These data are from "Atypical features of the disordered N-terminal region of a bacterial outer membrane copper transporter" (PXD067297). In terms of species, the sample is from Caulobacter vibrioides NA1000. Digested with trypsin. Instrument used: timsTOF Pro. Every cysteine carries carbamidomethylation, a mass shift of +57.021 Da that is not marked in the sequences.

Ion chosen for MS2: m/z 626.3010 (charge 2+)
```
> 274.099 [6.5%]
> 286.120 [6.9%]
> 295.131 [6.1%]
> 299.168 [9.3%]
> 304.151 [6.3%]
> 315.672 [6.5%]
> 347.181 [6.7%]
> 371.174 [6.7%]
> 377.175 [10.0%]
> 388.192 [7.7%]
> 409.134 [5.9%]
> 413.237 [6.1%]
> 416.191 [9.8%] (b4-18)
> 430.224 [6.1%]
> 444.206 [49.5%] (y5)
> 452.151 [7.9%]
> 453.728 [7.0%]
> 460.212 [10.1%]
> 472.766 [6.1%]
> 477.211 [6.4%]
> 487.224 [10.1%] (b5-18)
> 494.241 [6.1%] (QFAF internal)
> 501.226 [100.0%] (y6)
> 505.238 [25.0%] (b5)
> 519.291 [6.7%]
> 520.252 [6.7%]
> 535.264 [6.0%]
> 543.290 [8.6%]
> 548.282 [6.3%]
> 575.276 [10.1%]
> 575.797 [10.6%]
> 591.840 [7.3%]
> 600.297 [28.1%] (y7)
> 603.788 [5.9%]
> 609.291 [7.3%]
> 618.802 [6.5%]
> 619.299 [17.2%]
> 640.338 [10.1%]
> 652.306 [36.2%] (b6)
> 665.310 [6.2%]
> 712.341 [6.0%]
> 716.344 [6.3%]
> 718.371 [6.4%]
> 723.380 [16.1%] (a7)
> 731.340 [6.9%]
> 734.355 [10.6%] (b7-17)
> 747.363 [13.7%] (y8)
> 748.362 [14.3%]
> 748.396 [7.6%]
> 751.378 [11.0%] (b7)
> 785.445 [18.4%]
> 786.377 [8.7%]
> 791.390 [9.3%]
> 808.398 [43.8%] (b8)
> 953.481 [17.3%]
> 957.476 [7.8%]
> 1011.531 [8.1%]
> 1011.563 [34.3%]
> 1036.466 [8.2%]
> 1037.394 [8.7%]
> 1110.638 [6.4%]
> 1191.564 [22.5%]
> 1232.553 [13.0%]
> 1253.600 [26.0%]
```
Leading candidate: SAQFAFVGPAAGE
Posterior probability: 80%
Competing matches: nothing close